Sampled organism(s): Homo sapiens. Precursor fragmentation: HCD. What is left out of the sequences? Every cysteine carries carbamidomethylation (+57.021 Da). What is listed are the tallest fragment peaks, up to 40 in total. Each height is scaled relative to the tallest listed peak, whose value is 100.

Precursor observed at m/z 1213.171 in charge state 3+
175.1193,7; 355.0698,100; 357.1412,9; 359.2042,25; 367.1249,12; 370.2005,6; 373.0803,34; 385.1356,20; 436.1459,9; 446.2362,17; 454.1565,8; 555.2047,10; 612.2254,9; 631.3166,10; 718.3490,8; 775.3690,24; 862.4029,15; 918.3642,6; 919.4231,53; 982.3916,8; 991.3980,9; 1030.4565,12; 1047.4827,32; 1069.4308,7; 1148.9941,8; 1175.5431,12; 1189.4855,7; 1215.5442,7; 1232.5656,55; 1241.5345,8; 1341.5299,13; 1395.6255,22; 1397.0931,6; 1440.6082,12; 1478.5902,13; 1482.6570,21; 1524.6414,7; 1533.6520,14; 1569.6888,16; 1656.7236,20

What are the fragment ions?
[(175.12, "y1"), (359.20, "y3"), (446.24, "y4"), (631.32, "y6"), (718.35, "y7"), (775.37, "y8"), (862.40, "y9"), (919.42, "y10"), (1047.48, "y11"), (1175.54, "y12"), (1232.57, "y13"), (1395.63, "y14"), (1482.66, "y15"), (1569.69, "y16"), (1656.72, "y17"), (1148.99, "y24^2+"), (1241.53, "y26^2+"), (1397.09, "y29^2+"), (1440.61, "y30^2+"), (385.14, "b4"), (1341.53, "b14"), (1478.59, "b15"), (991.40, "b21^2+"), (1030.46, "y11-NH3"), (1215.54, "y13-NH3"), (1524.64, "y32-NH3^2+"), (367.12, "b4-H2O"), (454.16, "b5-H2O"), (555.20, "b6-H2O"), (612.23, "b7-H2O"), (918.36, "b20-H2O^2+"), (982.39, "b21-H2O^2+"), (1069.43, "b23-H2O^2+"), (357.14, "a4")]

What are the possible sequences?
(-17.03)-QEGSSTGQSSSHGQHGSGSSQSSSYGQQGSGSGQSPSR
Reliability: 99%